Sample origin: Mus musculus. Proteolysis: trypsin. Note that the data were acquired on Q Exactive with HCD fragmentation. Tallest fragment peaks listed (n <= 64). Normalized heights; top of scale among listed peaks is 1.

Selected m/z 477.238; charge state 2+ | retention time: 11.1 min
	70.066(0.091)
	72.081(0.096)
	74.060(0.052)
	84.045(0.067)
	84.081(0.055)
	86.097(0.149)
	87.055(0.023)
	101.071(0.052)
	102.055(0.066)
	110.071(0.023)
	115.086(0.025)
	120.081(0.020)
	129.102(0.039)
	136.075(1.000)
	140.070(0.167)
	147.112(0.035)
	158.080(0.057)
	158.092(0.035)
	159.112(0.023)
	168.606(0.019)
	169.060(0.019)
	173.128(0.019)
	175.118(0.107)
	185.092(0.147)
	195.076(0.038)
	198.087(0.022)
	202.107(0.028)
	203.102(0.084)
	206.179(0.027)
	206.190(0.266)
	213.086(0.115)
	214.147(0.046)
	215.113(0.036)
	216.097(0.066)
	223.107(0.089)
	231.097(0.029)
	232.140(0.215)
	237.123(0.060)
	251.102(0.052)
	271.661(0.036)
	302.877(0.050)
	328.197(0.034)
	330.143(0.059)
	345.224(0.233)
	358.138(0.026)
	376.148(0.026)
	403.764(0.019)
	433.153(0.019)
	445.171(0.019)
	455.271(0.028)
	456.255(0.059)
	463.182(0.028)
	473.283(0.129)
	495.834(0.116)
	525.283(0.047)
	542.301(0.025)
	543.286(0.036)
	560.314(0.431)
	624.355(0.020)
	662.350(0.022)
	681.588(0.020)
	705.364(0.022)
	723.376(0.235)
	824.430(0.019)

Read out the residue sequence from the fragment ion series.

The 2+ precursor ion, m/z 477.238, has neutral mass 952.461 Da.

Reading from the C-terminal end, the y series starts at water plus a proton (19.018):
y1 175.118: +156.100 = R
y2 232.140: +57.022 = G
y3 345.224: +113.084 = L/I
y4 473.283: +128.059 = Q
y5 560.314: +87.031 = S
y6 723.376: +163.062 = Y
y7 824.430: +101.054 = T
Beyond the last y ion, up to the whole peptide (MH+): 129.04 = E

The assignment is ETYSQLGR, and calculation gives its mass as 952.461 Da. The steps do not tell L from I, so the letters chosen there are not shown by the ladders.

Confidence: 0.99
Labelled peaks:
mz,ion
136.08,imm(Y)
560.31,y5+
723.38,y6+
345.22,y3+
232.14,y2+
86.10,imm(L/I)
473.28,y4+
213.09,b2-H2O+
175.12,y1+
223.11,int YS-CO
203.10,a2+
84.05,imm(E-H2O)
102.06,a1+
216.10,int SQ
456.26,y4-NH3+
251.10,int YS
74.06,imm(T)
101.07,imm(Q)
215.11,y2-NH3+
543.29,y5-NH3+
158.09,y1-NH3+
328.20,y3-NH3+
231.10,b2+
463.18,b4-H2O+
455.27,y4-H2O+
376.15,b3-H2O+
542.30,y5-H2O+
705.36,y6-H2O+
198.09,int SQ-H2O
824.43,y7+